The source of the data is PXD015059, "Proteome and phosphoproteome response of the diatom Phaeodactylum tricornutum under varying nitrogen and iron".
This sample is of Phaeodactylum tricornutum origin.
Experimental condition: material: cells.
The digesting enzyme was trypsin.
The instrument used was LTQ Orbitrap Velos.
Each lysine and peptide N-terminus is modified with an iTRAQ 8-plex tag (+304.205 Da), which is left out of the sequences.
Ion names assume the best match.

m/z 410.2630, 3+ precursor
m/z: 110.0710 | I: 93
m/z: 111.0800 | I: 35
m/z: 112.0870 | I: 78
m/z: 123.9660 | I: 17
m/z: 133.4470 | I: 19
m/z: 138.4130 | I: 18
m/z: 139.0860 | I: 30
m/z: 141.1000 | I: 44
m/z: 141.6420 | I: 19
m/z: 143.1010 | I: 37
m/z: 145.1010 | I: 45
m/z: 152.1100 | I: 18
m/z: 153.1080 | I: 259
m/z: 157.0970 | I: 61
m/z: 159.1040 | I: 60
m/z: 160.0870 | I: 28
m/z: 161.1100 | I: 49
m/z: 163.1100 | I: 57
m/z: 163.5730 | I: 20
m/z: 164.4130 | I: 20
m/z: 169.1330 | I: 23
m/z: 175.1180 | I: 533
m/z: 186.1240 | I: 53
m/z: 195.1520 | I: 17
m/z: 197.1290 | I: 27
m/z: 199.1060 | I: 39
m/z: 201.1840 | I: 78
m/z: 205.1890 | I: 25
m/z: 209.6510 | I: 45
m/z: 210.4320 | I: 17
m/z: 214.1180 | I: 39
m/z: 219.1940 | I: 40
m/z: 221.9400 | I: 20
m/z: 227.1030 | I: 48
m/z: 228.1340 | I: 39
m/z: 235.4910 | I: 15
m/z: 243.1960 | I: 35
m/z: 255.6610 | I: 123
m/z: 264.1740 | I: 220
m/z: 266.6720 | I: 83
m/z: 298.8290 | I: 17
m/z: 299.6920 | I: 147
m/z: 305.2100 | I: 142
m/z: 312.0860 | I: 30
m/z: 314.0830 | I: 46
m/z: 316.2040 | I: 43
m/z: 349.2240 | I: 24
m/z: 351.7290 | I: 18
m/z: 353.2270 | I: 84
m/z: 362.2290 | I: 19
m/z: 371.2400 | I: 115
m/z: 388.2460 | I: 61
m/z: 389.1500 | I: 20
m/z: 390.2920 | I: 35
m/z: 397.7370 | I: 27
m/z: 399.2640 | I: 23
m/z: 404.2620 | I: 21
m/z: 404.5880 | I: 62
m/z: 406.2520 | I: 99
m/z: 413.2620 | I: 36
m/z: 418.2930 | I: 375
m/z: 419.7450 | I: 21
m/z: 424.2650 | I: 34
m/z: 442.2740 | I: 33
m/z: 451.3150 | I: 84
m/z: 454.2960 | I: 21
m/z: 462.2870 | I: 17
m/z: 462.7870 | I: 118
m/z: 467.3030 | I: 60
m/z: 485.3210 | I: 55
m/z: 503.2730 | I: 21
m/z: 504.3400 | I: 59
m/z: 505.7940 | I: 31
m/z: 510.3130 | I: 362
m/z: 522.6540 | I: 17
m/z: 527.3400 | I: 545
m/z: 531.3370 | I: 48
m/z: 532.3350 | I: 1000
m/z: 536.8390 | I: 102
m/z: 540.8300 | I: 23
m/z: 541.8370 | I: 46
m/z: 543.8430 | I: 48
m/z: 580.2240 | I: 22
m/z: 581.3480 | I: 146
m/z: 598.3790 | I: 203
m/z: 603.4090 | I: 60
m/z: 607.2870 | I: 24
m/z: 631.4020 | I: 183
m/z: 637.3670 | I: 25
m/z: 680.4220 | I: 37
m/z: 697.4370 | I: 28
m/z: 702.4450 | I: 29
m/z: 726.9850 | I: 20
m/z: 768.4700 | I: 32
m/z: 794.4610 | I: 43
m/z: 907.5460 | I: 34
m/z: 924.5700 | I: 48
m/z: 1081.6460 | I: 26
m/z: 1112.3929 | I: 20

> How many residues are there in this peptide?
A total of 8 residues.

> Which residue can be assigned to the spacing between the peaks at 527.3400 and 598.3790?
Measured gap 71.0390 versus residue mass 71.0371: a match to alanine (A).

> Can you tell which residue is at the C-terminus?
R (arginine).

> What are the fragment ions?
immonium R-NH3 (112.0870), int. PV-CO (169.1330), y1 (175.1180), int. NV-CO (186.1240), int. PV (197.1290), int. NV (214.1180), y4-NH3++ (255.6610), y4++ (264.1740), y5++ (299.6920), intact tag (305.2100), y6++ (349.2240), int. PVR (353.2270), y7-NH3++ (397.7370), prec-H2O+++ (404.2620), prec-NH3+++ (404.5880), y7++ (406.2520), y3-NH3 (413.2620), b1 (418.2930), int. APVR (424.2650), a2 (504.3400), y4-NH3 (510.3130), y4 (527.3400), b2 (532.3350), y5-NH3 (581.3480), y5 (598.3790), a3 (603.4090), b3 (631.4020), y6-NH3 (680.4220), y6 (697.4370), b4 (702.4450), y7-NH3 (794.4610)

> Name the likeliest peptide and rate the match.
- LNVAPVRR (almost certain)

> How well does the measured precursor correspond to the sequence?
With a calculated m/z of 410.2646, the error comes to -3.8 ppm.

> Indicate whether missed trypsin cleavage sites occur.
1 in total, after R7.

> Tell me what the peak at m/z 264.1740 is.
Assignment for m/z 264.1740: y4++, i.e. the last 4 residues (PVRR), charge 2+.

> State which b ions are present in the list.
b1, b2, b3 and b4.